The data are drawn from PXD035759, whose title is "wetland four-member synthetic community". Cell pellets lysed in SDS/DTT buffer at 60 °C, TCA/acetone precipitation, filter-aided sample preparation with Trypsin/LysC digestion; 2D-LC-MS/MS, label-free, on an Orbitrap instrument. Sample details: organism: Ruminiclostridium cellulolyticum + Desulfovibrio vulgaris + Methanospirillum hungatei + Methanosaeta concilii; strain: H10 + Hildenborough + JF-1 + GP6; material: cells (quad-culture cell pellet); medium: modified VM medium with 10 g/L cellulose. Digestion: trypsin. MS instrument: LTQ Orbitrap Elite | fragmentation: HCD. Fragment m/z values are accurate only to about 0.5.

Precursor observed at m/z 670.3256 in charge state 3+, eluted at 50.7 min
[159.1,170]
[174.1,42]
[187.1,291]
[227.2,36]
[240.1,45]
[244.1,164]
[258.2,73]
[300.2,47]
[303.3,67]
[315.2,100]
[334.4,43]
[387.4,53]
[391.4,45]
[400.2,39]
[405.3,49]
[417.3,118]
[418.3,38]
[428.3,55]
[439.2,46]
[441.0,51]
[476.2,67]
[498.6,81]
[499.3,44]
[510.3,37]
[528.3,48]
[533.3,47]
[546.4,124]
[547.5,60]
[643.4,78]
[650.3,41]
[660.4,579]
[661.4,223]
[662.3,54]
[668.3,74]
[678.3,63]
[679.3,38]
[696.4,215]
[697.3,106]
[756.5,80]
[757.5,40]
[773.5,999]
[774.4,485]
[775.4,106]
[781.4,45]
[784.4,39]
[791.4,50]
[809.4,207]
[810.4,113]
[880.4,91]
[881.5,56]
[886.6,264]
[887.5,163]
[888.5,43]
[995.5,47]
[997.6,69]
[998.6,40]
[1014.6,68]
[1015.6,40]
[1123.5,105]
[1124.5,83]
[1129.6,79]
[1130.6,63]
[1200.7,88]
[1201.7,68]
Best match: DAAW[Dioxidation]GYIADQILNENGVK (confidence 90%)
Mods: dioxidation on W4; Molecular formula: C88H133N23O31; Monoisotopic mass: 2007.9538 Da; Precursor error: +0.6 ppm; Explained intensity: 85%; Bonds covered: 14 of 17; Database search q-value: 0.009; Protein match: Extracellular solute-binding protein family 1 (Ccel_2112, B8I424); Residues: 339-356; Order not fixed by the main ion series: D1-A2, G16-K18
Peak labels: {"773.5": "y7", "660.4": "y6", "774.4": "y7+i", "187.1": "b2", "886.6": "y8", "661.4": "y6+i", "696.4": "b6", "809.4": "b7", "159.1": "a2", "887.5": "y8+i", "546.4": "y5", "417.3": "y4", "810.4": "b7+i", "697.3": "b6+i", "1123.5": "b10", "880.4": "b8", "1200.7": "y11", "1124.5": "b10+i", "498.6": "b9(2+) or y9-H2O(2+)", "756.5": "y7-NH3", "1129.6": "y10", "643.4": "y6-NH3", "668.3": "a6", "258.2": "b3", "997.6": "y9-NH3", "1201.7": "y11+i", "1014.6": "y9", "303.3": "y3", "476.2": "b4", "1130.6": "y10+i", "678.3": "b6-H2O", "547.5": "y5+i", "881.5": "b8+i", "387.4": "y7(2+)", "791.4": "b7-H2O", "528.3": "y5-H2O", "533.3": "b5", "995.5": "b9", "240.1": "b3-H2O", "781.4": "a7", "1015.6": "y9+i", "998.6": "y9-NH3+i", "757.5": "y7-NH3+i", "400.2": "y4-NH3", "418.3": "y4+i"}